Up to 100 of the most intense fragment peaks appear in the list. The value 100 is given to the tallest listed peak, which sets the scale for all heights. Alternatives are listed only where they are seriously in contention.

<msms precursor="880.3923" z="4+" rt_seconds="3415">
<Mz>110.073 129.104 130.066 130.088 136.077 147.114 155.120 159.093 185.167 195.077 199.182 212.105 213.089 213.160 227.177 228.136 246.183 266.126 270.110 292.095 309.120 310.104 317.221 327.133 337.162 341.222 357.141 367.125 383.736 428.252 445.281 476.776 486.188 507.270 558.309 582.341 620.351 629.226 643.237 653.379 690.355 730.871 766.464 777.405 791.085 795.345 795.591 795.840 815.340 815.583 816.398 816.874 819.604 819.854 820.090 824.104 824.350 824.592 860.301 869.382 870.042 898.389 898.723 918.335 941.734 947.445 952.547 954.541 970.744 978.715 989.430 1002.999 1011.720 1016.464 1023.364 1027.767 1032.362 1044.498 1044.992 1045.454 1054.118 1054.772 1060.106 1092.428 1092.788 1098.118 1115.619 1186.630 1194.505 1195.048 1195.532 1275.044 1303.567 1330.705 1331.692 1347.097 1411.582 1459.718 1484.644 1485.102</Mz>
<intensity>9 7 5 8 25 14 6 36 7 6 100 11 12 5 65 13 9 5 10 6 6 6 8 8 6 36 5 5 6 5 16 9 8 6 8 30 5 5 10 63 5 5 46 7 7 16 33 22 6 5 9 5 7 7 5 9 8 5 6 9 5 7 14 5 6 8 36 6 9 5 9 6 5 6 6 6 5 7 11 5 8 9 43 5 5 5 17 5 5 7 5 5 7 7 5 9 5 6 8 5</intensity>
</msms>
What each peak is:
147.114,y1
246.183,y2
317.221,y3
445.281,y4
582.341,y5
653.379,y6
766.464,y7
383.736,y7(2+)
952.547,y8
476.776,y8(2+)
1115.619,y9
558.309,y9(2+)
1330.705,y12
816.398,y15(2+)
947.445,y17(2+)
227.177,b2
341.222,b3
129.104,y1-H2O
130.088,y1-NH3
428.252,y4-NH3
199.182,a2
212.105,int(NP)
213.089,int(PD)
228.136,int(IN)
266.126,int(HQ)
270.110,int(PDG)
327.133,int(NPD)
337.162,int(AHQ)
357.141,int(PDGS)
486.188,int(PDGSE)
110.073,imm(H)
136.077,imm(Y)
159.093,imm(W)
Top candidate: LINPDGSESGC[Carbamidomethyl]GGWGHMMGDEGSAYWIAHQAVK selected as M+1
Conf.: low
Other possibilities: LIN[Deamidated]PDGSESGC[Carbamidomethyl]GGWGHMMGDEGSAYWIAHQAVK - low
From protein: N-acetyl-D-glucosamine kinase (NAGK, Q9UJ70)
Location: 133-165
Protein's organism: Homo sapiens

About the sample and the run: This one is from Homo sapiens. Digestion was done with trypsin. The fragmentation method was HCD.